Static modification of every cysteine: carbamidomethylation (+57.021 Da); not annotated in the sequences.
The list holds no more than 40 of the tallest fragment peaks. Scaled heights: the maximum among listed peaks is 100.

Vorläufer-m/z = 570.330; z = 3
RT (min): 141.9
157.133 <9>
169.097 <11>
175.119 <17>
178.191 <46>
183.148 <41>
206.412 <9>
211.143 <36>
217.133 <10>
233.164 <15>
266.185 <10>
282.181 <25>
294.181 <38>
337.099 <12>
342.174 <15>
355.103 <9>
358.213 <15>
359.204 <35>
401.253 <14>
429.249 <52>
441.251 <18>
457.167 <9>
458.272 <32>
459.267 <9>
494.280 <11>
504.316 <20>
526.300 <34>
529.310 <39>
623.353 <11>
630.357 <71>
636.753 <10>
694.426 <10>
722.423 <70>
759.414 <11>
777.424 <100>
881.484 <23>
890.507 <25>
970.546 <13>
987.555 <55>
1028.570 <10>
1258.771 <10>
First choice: PALFPPVPLFTAVPSR - very high
PTMs: none
Molecular formula: C84H129N19O19
Backbone bonds with an ion: 13 of 15
Protein match: Mannosyl-oligosaccharide glucosidase (MOGS, Q13724)
Residues: 426-441
Taxon: Homo sapiens
Neutral mass: 1707.968 Da
Order not shown by the fragments: P1-A2, P14-S15
Peaks accounted for: 169.10 is b2+ | 175.12 is y1+ | 183.15 is internal PL-CO | 211.14 is internal PL | 282.18 is b3+ | 294.18 is internal PPV | 342.17 is y3-NH3+ | 358.21 is internal LFP | 359.20 is y3+ | 401.25 is a4+ | 429.25 is b4+ | 441.25 is y4-NH3+ | 458.27 is y4+ | 494.28 is y9++ | 504.32 is internal PPVPL | 526.30 is b5+ | 529.31 is y5+ | 623.35 is b6+ | 630.36 is y6+ | 694.43 is a7+ | 722.42 is b7+ | 759.41 is y7-H2O+ | 777.42 is y7+ | 890.51 is y8+ | 970.55 is y9-NH3+ | 987.56 is y9+

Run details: This sample is of Homo sapiens origin. enzyme=trypsin. Instrument: Orbitrap Fusion Lumos.